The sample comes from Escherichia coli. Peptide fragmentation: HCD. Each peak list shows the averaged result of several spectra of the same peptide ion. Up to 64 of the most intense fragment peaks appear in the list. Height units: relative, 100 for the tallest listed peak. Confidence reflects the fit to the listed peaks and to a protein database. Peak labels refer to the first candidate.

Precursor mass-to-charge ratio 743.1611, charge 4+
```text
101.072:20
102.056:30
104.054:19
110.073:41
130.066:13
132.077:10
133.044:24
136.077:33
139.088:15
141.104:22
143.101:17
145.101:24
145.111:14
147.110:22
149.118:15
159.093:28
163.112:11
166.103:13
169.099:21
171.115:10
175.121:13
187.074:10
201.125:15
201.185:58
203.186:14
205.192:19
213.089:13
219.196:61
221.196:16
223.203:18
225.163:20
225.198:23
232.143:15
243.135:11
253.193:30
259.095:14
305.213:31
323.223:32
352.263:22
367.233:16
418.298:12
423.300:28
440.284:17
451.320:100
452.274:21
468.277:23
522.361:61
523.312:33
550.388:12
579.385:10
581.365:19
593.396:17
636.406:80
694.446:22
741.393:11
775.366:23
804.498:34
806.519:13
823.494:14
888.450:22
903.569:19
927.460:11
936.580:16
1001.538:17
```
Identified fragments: 102.056 is immonium E, 133.044 is immonium C(cam), 305.213 is whole tag, 451.320 is y_1, 522.361 is y_2, 593.396 is y_3, 636.406 is b_3, 694.446 is y_4, 804.498 is b_5, 823.494 is y_5, 903.569 is b_6, 936.580 is y_6
Best hit: [iTRAQ8plex]-FALPAVNC[Carbamidomethyl]VGTDSINAVLETAAK[iTRAQ8plex]
Match probability: 0.99
Modifications: an iTRAQ 8-plex tag on the N-terminus, carbamidomethylation on C8 and an iTRAQ 8-plex tag on K23; Formula: C117[13C]14H217N33[15N]2O40S; Bond coverage: 9 of 22; From protein: Fructose-bisphosphate aldolase class 2 (fbaA, P0AB71); Protein positions: 30-52; Residues whose order the peaks leave open: F1-L3, P4-A5, N7-V17